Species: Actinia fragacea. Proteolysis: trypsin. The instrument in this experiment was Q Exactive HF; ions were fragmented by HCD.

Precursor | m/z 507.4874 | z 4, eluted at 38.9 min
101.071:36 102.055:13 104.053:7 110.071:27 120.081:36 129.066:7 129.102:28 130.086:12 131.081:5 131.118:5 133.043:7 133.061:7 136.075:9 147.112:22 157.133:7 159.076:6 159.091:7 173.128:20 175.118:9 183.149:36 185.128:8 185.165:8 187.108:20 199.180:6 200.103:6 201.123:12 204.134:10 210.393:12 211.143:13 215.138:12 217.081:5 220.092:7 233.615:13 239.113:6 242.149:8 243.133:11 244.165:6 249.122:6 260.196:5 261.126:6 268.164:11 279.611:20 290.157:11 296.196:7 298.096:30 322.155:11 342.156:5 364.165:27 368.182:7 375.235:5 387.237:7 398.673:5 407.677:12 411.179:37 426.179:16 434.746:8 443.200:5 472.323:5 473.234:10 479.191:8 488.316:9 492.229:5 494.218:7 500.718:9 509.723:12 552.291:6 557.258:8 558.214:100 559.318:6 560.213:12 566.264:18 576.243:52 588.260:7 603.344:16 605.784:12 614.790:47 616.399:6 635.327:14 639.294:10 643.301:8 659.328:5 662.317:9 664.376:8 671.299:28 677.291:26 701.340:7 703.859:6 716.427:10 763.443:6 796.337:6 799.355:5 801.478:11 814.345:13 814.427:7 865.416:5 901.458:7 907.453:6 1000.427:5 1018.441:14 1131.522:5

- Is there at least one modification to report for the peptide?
  Yes, as follows: carbamidomethylation on C1 and carbamidomethylation on C15.

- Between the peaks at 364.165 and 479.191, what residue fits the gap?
  A residue mass of 115.027, that of aspartate (D), matches the observed gap of 115.026.

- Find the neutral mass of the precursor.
  2025.920 Da = 4 × (m/z − 1.00728).

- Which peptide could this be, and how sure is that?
  1. C[+57.0215]HLMIQPLGYHTPDC[+57.0215]GK [very strong]

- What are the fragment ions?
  {"101.071": "immonium Q", "104.053": "immonium M", "110.071": "immonium H", "129.102": "y_1-H2O", "130.086": "y_1-NH3", "133.043": "a_1", "136.075": "immonium Y", "147.112": "y_1", "187.108": "y_2-NH3", "204.134": "y_2", "268.164": "internal-PLG", "298.096": "b_2", "364.165": "y_3", "398.673": "y_7-H2O++", "407.677": "y_7++", "411.179": "b_3", "479.191": "y_4", "576.243": "y_5", "677.291": "y_6", "796.337": "y_7-H2O", "814.345": "y_7", "865.416": "y_15++"}

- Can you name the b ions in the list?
  b2 and b3.

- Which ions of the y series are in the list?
  y1, y2, y3, y4, y5, y6, y7 and y15.

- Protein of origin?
  Betaine--homocysteine S-methyltransferase 1-like (LOC116294619, A0A6P8HSE7, Actinia tenebrosa), residues 236 to 252.

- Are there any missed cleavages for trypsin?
  No missed sites.